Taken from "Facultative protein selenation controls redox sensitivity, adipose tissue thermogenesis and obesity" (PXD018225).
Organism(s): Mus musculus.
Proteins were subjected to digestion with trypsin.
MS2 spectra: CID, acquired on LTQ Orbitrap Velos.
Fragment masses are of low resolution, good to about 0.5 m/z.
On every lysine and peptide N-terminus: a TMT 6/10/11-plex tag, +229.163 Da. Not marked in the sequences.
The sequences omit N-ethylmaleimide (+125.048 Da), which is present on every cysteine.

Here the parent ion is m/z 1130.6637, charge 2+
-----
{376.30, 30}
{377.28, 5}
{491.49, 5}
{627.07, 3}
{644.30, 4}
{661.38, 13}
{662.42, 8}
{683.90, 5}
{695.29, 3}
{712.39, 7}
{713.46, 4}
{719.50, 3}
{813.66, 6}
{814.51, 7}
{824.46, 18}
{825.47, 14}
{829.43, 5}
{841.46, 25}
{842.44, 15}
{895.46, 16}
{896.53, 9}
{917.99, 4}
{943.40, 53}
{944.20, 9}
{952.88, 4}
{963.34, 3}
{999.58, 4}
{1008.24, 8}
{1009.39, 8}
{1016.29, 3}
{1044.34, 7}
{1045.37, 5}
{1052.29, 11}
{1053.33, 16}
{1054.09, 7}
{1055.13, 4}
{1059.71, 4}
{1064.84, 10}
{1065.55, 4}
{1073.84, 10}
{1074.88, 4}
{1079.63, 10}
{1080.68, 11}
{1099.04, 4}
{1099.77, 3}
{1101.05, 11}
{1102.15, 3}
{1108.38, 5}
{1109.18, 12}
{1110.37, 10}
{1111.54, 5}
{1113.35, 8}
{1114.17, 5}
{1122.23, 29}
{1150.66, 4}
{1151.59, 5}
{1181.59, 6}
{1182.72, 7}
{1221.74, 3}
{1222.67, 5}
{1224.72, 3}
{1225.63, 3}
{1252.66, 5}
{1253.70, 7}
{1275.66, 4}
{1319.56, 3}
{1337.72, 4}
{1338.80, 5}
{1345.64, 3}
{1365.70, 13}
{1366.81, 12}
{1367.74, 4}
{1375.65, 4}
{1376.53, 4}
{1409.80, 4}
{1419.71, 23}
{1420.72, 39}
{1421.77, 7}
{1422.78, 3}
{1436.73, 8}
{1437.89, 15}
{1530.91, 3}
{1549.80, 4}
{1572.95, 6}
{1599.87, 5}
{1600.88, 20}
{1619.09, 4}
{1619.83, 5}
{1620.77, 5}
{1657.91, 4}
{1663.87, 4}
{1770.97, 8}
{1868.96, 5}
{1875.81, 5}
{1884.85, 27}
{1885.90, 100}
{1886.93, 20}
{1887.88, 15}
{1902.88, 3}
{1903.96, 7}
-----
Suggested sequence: RVINEPTAAALAYGLDK
P(correct): 0.99
PTMs: only the fixed ones
Theoretical neutral mass: 2259.2993 Da
Precursor mass error: +6.0 ppm
Explained intensity: 33%
Bonds covered: 10 of 16
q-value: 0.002
Protein match: Stress-70 protein, mitochondrial (Hspa9, P38647)
Species: Mus musculus
Measured neutral mass: 2259.313 Da
Termini: one end was not made by the enzyme
Order taken from the database: R1-N4, P6-T7, G14-D16
Interpreted peaks:
ion	m/z
b16++	943.40
y1	376.30
b16	1884.85
b5	841.46
y12	1419.71
y5 or b5-NH3	824.46
y6	895.46
b5 M+1	842.44
y4	661.38
b11	1365.70
b11 M+1	1366.81
y8	1079.63
y6 M+1	896.53
b12	1436.73
b4	712.39
b9	1181.59
y1 M+1	377.28
b10	1252.66
b13	1599.87
b4 M+1	713.46
y4-NH3	644.30
y9	1150.66
y10	1221.74
a10	1224.72